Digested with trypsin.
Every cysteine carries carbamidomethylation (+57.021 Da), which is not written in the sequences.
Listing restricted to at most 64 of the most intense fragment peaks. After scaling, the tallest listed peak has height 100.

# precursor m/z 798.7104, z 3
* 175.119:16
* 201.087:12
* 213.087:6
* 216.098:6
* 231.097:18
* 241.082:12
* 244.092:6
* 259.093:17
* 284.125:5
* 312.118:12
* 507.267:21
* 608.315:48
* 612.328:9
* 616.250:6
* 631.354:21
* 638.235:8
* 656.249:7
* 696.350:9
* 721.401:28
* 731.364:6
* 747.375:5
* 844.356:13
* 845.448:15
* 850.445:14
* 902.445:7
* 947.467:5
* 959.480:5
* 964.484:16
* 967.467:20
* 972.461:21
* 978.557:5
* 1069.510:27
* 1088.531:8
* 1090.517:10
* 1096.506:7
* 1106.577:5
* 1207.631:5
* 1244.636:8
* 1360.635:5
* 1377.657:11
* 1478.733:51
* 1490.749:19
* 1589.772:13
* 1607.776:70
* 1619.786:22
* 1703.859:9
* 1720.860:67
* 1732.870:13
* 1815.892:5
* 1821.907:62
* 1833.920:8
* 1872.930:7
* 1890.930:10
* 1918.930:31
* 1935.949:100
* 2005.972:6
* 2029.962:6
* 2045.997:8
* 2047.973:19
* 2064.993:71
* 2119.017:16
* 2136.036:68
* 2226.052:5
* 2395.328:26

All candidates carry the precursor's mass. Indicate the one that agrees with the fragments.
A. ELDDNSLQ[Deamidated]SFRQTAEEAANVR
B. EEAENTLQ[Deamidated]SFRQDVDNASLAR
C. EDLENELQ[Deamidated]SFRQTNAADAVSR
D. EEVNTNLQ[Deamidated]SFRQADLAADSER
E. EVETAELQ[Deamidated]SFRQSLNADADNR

Option B, EEAENTLQ[Deamidated]SFRQDVDNASLAR. b and y ion matches: 7 for A, 14 for B, 1 for C, 4 for D and 3 for E.

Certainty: fairly high
Other contenders: EEAEN[Deamidated]TLQSFRQDVDNASLAR [very low]
Ions assigned for the first candidate:
- 175.12: y1
- 201.09: int EA
- 216.10: int NT
- 231.10: a2
- 241.08: b2-H2O
- 244.09: int EN
- 259.09: b2
- 312.12: b3-H2O
- 631.35: y6
- 656.25: b6-H2O
- 696.35: y12 2+
- 731.36: y13-NH3 2+
- 845.45: y8
- 902.45: y16-H2O 2+
- 959.48: y17-H2O 2+
- 1088.53: y10
- 1244.64: y11
- 1478.73: y13
- 1589.77: y14-H2O
- 1607.78: y14
- 1720.86: y15
- 1821.91: y16
- 1918.93: y17-NH3
- 1935.95: y17
- 2047.97: y18-NH3
- 2064.99: y18
- 2119.02: y19-NH3
- 2136.04: y19